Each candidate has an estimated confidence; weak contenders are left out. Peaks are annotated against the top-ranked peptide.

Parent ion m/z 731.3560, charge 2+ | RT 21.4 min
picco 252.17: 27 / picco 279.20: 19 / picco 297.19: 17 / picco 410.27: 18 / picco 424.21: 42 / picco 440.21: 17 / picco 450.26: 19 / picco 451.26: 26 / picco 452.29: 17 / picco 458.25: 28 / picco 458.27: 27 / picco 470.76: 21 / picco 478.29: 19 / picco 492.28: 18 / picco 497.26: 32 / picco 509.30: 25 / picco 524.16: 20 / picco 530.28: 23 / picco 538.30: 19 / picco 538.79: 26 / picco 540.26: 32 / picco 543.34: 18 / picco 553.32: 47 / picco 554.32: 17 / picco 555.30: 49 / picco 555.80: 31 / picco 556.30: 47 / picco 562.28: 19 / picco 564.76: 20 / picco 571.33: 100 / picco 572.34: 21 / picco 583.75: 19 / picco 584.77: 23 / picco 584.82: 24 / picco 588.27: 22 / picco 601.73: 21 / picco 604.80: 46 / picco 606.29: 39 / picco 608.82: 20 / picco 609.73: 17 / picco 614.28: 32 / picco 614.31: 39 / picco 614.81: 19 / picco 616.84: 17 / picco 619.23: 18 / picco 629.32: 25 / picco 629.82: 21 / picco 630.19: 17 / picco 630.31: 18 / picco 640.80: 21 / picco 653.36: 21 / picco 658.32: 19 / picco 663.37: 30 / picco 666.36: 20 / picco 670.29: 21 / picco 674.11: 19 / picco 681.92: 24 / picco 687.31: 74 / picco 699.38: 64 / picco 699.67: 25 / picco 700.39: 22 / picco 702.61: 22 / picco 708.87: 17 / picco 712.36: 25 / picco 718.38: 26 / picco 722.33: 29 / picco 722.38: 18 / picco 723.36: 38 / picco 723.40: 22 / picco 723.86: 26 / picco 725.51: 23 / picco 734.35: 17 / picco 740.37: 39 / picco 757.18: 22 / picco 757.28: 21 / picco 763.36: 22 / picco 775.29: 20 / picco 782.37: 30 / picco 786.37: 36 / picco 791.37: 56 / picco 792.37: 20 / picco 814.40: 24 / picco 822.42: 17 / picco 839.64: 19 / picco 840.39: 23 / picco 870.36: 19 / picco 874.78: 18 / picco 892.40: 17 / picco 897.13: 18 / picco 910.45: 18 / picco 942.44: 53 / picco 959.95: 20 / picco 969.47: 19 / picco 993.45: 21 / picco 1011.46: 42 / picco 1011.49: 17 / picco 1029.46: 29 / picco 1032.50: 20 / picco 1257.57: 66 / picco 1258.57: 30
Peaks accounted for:
y7	763.36
b5	458.25
b6 +I	571.33
b7 +Q	699.38
b8 +D	814.40
b9 +Q	942.44
b10 +S	1029.46
b12 +VE	1257.57
b5-H2O	440.21
b6-H2O	553.32
b10-H2O	1011.46
a6	543.34
parent-H2O++	722.33
b6-H2O M+1	554.32
b6 M+1	572.34
b12 M+1	1258.57
Matches:
1) TSTPAIQDQSVEVS (99%)
Modifications: none | Calculated mass: 1460.6995 Da | Precursor mass error: -1.4 ppm | Share of listed intensity explained: 23% | Bond coverage: 7 of 13 | From protein: Pre-mRNA-processing factor 40 homolog A (PRPF40A, O75400) | Residues: 343-356 | Organism: Homo sapiens | Peptide ends: one end was not made by the enzyme | Residues the ladder does not order: T1-A5, V11-E12, V13-S14

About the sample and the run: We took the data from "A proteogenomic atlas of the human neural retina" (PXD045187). Taxonomy: Homo sapiens. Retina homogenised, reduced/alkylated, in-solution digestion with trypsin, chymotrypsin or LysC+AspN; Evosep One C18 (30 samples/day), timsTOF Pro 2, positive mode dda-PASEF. The sample: material: neural retina; clinical group: healthy (no visual impairment). Protein cleavage by chymotrypsin. Spectrometer: timsTOF Pro 2. Fragment m/z values are accurate only to about 0.5.